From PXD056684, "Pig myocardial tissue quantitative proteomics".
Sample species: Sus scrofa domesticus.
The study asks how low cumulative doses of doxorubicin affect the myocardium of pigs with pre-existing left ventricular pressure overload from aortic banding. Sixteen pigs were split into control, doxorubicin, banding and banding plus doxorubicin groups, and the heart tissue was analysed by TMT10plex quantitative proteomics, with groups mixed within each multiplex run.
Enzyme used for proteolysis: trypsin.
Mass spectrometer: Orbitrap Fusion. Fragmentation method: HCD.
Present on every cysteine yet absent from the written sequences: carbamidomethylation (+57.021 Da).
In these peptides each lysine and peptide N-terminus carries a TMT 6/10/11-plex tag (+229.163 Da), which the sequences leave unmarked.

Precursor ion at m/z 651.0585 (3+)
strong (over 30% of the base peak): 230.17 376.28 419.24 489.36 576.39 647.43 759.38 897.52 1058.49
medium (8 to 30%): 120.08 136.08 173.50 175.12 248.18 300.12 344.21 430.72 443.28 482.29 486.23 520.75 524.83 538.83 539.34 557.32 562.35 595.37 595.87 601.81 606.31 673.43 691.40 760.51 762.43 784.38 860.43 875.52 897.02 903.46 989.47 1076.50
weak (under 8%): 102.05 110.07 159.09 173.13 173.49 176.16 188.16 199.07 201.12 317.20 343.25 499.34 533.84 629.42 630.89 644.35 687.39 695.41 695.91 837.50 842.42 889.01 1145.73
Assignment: NFDKILAEWK
Conf.: high, 99%
Runners-up: none close
Error: -0.5 ppm
Share of listed intensity explained: 38%
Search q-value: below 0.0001
Neutral mass: 1950.154 Da
Marked peaks: y1 at 376.28 | whole tag at 230.17 | b3 at 606.31 | b5(2+) iso1 at 539.34 | b1 at 344.21 | y2 at 562.35 | b5(2+) at 538.83 | b4(2+) at 482.29 | F immonium at 120.08 | y4 at 762.43 | y7(2+) at 673.43 | y5 at 875.52 | b6(2+) iso1 at 595.87 | b6(2+) at 595.37 | y3 at 691.40 | E immonium at 102.05 | W immonium at 159.09 | b8(2+) iso1 at 695.91 | b7(2+) at 630.89 | b8(2+) at 695.41
Likely interfering peptide: NVNSDTESILASLK [z=3] - b2 at 443.28 | y2 at 489.36 | b3 at 557.32 | y3 at 576.39 | b4 at 644.35 | y4 at 647.43 | b5 at 759.38 | y5 at 760.51 | b6 at 860.43 | b7 at 989.47 | b8 at 1076.50